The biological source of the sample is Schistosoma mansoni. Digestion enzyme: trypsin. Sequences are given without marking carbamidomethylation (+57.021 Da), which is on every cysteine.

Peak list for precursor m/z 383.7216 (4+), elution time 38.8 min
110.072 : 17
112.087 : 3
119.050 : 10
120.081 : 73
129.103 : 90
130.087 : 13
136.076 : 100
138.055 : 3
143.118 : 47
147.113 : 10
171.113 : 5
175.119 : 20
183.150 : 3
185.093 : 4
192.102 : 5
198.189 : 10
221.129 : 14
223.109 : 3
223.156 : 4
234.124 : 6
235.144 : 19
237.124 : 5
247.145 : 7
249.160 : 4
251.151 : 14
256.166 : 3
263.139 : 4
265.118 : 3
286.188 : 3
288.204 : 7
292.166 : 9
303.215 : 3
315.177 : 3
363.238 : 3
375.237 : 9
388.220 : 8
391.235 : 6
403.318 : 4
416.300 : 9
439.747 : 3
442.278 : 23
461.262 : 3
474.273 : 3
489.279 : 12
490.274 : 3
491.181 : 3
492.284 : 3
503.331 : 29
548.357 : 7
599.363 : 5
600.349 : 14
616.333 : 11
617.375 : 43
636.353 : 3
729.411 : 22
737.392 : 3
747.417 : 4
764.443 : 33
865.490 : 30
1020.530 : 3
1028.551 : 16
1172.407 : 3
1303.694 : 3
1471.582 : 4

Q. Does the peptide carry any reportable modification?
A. Modifications to report: none.

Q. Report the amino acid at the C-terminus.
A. Lysine (K)

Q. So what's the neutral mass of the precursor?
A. Neutral mass = 4 × (m/z − 1.00728) = 1530.857 Da.

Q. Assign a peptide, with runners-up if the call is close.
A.
  LYKVYTFNSIRK (0.99)

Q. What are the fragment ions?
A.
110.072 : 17 ?
112.087 : 3 immonium R-NH3
119.050 : 10 ?
120.081 : 73 immonium F
129.103 : 90 y1-H2O
130.087 : 13 y1-NH3
136.076 : 100 immonium Y
138.055 : 3 ?
143.118 : 47 ?
147.113 : 10 y1
171.113 : 5 ?
175.119 : 20 ?
183.150 : 3 ?
185.093 : 4 ?
192.102 : 5 ?
198.189 : 10 ?
221.129 : 14 ?
223.109 : 3 ?
223.156 : 4 ?
234.124 : 6 ?
235.144 : 19 int. VY-CO
237.124 : 5 int. YT-CO
247.145 : 7 ?
249.160 : 4 a2
251.151 : 14 ?
256.166 : 3 ?
263.139 : 4 int. VY
265.118 : 3 int. YT
286.188 : 3 y2-NH3
288.204 : 7 ?
292.166 : 9 int. YK
303.215 : 3 y2
315.177 : 3 ?
363.238 : 3 ?
375.237 : 9 ?
388.220 : 8 b3-NH3
391.235 : 6 int. YKV
403.318 : 4 ?
416.300 : 9 y3
439.747 : 3 ?
442.278 : 23 ?
461.262 : 3 ?
474.273 : 3 ?
489.279 : 12 ?
490.274 : 3 ?
491.181 : 3 ?
492.284 : 3 int. KVYT
503.331 : 29 y4
548.357 : 7 ?
599.363 : 5 y5-H2O
600.349 : 14 y5-NH3
616.333 : 11 ?
617.375 : 43 y5
636.353 : 3 ?
729.411 : 22 ?
737.392 : 3 ?
747.417 : 4 y6-NH3
764.443 : 33 y6
865.490 : 30 y7
1020.530 : 3 ?
1028.551 : 16 y8
1172.407 : 3 ?
1303.694 : 3 ?
1471.582 : 4 ?